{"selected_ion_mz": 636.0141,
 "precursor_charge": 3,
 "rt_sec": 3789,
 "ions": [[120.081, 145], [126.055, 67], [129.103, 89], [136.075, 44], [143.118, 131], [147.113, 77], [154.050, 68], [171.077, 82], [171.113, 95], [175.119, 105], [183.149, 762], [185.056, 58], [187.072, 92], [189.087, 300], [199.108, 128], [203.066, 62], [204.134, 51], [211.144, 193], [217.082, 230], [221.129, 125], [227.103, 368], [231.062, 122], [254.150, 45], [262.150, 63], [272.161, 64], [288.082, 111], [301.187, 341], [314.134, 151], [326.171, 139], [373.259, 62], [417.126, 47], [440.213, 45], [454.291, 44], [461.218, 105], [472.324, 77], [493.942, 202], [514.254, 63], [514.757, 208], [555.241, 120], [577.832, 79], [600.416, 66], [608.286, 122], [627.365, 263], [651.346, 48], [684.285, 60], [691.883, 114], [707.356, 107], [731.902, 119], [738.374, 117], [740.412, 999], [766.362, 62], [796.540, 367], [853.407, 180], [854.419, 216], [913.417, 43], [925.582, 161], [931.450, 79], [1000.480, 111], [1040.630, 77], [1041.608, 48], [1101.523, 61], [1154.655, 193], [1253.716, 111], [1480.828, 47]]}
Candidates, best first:
1. SEPIPEVNDEPVKVVVR, very high, 99%
Precursor mass error: -0.1 ppm | Explained intensity: 42% | Bonds covered: 12 of 16 | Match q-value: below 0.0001 | Protein match: Protein disulfide-isomerase (A0A3Q7HIP9) | Position in protein: 1193-1209 | Protein's organism: Solanum lycopersicum | Precursor neutral mass: 1905.020 Da | Order not shown by the fragments: S1-E2, N8-D9, P11-V12
Annotation: {"740.412": "y13²⁺", "796.540": "y7", "189.087": "a2", "627.365": "y11²⁺", "217.082": "b2", "1154.655": "y10", "925.582": "y8", "314.134": "b3", "326.171": "PEV internal", "555.241": "PEVND internal", "731.902": "y13-NH3²⁺", "691.883": "y12²⁺", "1253.716": "y11", "175.119": "y1", "577.832": "y10²⁺", "472.324": "y4", "600.416": "y5", "373.259": "y3", "684.285": "PEVNDE internal", "440.213": "PEVN internal", "454.291": "y8-H2O²⁺"}

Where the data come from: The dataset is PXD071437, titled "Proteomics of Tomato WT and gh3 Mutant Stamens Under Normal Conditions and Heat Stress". The sample was sourced from Solanum lycopersicum. Sample conditions: strain: Micro-Tom; material: stamens from 10 mm floral buds. The enzyme used for digestion was trypsin. Acquisition was done on Q Exactive.